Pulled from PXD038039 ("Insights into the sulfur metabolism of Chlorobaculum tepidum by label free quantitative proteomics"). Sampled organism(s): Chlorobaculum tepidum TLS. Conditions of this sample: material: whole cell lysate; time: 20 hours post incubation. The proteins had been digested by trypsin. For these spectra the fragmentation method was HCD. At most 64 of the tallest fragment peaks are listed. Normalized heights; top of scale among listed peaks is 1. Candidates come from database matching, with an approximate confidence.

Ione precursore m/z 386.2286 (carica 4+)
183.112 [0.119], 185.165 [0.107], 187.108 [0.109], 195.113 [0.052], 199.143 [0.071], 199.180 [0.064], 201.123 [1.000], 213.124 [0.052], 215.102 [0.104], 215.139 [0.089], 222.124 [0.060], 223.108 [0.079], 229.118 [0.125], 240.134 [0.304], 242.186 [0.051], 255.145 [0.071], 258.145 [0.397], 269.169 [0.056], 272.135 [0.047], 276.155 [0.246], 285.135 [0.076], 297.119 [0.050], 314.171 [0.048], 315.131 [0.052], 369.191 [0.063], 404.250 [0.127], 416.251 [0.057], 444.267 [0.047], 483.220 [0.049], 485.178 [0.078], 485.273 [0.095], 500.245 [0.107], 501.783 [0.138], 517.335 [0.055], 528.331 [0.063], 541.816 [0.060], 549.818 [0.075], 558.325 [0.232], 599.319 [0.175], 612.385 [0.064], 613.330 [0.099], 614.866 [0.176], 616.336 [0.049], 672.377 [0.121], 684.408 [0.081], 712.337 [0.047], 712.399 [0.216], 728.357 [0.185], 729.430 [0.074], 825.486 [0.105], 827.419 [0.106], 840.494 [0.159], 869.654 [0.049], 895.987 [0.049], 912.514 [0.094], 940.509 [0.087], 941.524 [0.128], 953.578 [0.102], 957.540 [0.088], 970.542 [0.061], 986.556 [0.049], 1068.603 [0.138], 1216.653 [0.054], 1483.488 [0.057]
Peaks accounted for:
276.155: y2
404.250: y3
517.335: y4
444.267: y7++
501.783: y8++
558.325: y9++
614.866: y10++
672.377: y11++
199.143: b2
314.171: b3
258.145: y2-H2O
500.245: int LDRD
Call: VVDLLDRDVLKEK
P(correct): 99%
Elemental formula: C68H120N18O22
Precursor error: +1.8 ppm
Explained intensity: 24%
Bond coverage: 8 of 12
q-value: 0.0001
Species: Chlorobaculum tepidum
Neutral mass: 1540.885 Da
Residues whose order the peaks leave open: R7-V9, E12-K13